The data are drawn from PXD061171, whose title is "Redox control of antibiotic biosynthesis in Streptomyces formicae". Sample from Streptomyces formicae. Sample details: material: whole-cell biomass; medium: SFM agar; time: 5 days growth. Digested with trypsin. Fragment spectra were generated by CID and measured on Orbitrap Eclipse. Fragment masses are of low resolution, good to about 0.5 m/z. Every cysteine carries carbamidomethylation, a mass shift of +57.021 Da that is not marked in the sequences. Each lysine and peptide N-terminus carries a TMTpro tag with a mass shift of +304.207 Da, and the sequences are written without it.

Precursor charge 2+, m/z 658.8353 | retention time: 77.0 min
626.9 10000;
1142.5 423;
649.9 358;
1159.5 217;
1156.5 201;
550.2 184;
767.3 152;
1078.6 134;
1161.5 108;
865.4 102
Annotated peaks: b3 +M(+15.99)WE = 767.3, b6 +FLD = 1142.5, precursor-H2O 2+ = 649.9
Interpretation: M(+15.99)WEFLDR
Estimated probability: 90%
PTMs: oxidation on M1; Formula: C54[13C]7H90N12[15N]2O16S; Precursor error: +0.4 ppm; Explained intensity: 8%; Backbone bonds with an ion: 2 of 6; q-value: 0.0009; Species: Streptomyces formicae; Neutral mass: 1315.656 Da; Residues the ladder does not order: M1-E3, F4-D6